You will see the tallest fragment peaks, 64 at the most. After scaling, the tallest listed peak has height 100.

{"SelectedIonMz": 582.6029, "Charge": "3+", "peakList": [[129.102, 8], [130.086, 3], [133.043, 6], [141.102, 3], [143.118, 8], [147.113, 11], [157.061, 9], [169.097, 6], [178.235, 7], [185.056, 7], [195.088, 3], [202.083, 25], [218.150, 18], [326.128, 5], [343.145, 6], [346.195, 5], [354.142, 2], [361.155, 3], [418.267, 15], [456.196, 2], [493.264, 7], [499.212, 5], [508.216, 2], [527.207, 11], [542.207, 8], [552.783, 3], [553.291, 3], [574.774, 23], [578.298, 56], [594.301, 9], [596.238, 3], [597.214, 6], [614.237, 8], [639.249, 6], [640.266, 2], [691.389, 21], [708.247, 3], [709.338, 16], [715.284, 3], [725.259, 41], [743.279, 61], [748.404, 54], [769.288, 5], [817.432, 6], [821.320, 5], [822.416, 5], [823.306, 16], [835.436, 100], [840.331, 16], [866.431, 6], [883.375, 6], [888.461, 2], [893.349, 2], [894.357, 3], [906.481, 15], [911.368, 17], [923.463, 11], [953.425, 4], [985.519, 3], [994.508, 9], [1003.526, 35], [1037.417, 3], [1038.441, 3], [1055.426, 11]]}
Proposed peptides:
- SNMGHSEPASGLC[Carbamidomethyl]SIAK [99%]
Formula: C70H116N22O26S2
Calculated mass: 1744.7873 Da
Matched intensity: 75%
Species: Trichoplusia ni
Order not fixed by the main ion series: S1-N2, M3-H5, S14-I15
Annotated peaks: 147.113 y1, 218.150 y2, 418.267 y4, 578.298 y5, 691.389 y6, 346.195 y6²⁺, 748.404 y7, 835.436 y8, 906.481 y9, 1003.526 y10, 202.083 b2, 527.207 b5, 614.237 b6, 743.279 b7, 840.331 b8, 911.368 b9, 1055.426 b11, 129.102 y1-H2O, 130.086 y1-NH3, 817.432 y8-H2O, 888.461 y9-H2O, 985.519 y10-H2O, 493.264 y10-H2O²⁺, 185.056 b2-NH3, 597.214 b6-NH3, 823.306 b8-NH3, 1037.417 b11-H2O, 499.212 a5, 715.284 a7, 883.375 a9, 141.102 internal PA-CO, 169.097 internal PA, 195.088 internal GH, 326.128 internal MGH, 343.145 internal LC[Carbamidomethyl]S-H2O, 354.142 internal HSE, 361.155 internal LC[Carbamidomethyl]S, 133.043 imm(C(cam))

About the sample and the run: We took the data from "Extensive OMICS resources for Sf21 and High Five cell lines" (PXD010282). The study's record names Spodoptera frugiperda and Trichoplusia ni. The sample: strain: High Five; material: cells; extract: tryptic peptides, high pH reversed-phase prefractionated; method: MaxQuant Andromeda peak list, HCD FTMS. enzyme=trypsin. Where isotope peaks gave a fragment's charge, it was converted to its singly charged m/z.